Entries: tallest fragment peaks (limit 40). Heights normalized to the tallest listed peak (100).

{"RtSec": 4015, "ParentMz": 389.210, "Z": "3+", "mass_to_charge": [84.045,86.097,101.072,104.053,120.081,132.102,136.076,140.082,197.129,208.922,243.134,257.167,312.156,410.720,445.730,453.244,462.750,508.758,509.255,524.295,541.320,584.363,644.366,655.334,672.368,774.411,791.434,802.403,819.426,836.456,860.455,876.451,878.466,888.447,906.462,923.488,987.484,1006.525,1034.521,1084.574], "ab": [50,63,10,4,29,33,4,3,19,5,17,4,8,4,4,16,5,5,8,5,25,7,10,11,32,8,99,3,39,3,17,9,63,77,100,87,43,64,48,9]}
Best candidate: RVREMFSQL 99%
Formula: C50H84N16O14S | Explained intensity: 76% | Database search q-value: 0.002 | From protein: Microtubule-actin cross-linking factor 1, isoforms 1/2/3/4/5 (MACF1, Q9UPN3) | Position in protein: 5132-5140 | Organism: Homo sapiens
Explained peaks:
ion	m/z
b7	906.462
a6	791.434
b7-H2O	888.447
a8	1006.525
imm(L/I)	86.097
a7	878.466
imm(E-H2O)	84.045
b8	1034.521
b6	819.426
y1	132.102
b5	672.368
imm(F)	120.081
b4	541.320
y2-NH3	243.134
b5-NH3	655.334
a5	644.366
imm(Q)	101.072
b8-NH3²⁺	509.255
b8-H2O²⁺	508.758
b4-NH3	524.295
imm(M)	104.053
b6-NH3	802.403

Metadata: Taxonomy: Homo sapiens. Conditions of this sample: material: ovarian tumor tissue; clinical group: high-grade serous ovarian carcinoma; extract: MHC class I immunoprecipitated peptides (W6/32). Take into account that no protease digestion was applied to these peptides. The mass spectrometer was Q Exactive HF.